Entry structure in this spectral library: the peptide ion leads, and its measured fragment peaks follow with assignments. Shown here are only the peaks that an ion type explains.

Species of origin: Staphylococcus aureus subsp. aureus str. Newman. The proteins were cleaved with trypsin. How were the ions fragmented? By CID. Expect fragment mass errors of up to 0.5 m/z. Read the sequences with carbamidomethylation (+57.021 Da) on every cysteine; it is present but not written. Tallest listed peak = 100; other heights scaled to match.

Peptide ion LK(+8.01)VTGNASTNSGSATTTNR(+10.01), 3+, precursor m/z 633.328
400.30	6	y3+
501.38	15	y4+
560.71	9	y11++ or b12-H2O++
570.17	6	b12++
602.39	30	y5+
613.38	8	b13++
621.44	100	b6+
649.00	5	b14++
673.49	11	y6+
760.51	7	y7+
817.55	6	y8+
Confidence in the match: 0.99